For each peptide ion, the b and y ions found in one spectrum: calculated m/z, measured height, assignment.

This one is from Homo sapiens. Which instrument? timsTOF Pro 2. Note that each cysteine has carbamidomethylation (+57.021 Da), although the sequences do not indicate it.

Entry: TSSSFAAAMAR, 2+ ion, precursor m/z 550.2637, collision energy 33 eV
246.156:31.3(y2) 377.197:44.7(y3) 448.234:73.7(y4) 519.271:83.8(y5)
590.308:100.0(y6) 737.376:46.9(y7) 824.408:65.4(y8) 911.440:41.3(y9)
998.472:26.8(y10)

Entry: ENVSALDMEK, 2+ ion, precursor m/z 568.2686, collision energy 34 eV
244.093:35.4(b2) 343.161:18.8(b3) 407.196:18.1(y3) 522.223:29.6(y4)
635.307:23.1(y5) 706.344:44.4(y6) 793.376:100.0(y7) 892.444:27.1(y8)

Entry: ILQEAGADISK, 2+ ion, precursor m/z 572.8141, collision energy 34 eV
227.175:100.0(b2) 234.145:64.6(y2) 355.234:67.3(b3) 462.256:47.3(y4)
533.293:38.2(y5) 590.314:52.7(y6) 661.352:97.3(y7) 790.394:86.4(y8)
918.453:99.1(y9) 998.515:19.1(b10) 1031.537:58.2(y10)

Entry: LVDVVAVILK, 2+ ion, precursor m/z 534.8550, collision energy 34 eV
260.197:47.4(y2) 328.187:100.0(b3) 373.281:44.0(y3) 427.255:48.6(b4)
472.349:36.6(y4) 526.324:15.4(b5) 543.386:16.6(y5) 597.361:17.1(b6)
642.455:24.0(y6) 696.429:26.3(b7) 741.523:33.7(y7) 856.550:51.4(y8)
955.619:18.9(y9)

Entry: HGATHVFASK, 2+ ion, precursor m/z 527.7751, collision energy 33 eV
367.172:73.7(b4) 452.250:55.8(y4) 504.231:51.6(b5) 551.319:45.3(y5)
603.300:62.1(b6) 750.368:44.2(b7) 789.425:65.3(y7) 821.405:40.0(b8)
860.462:56.8(y8) 917.484:100.0(y9)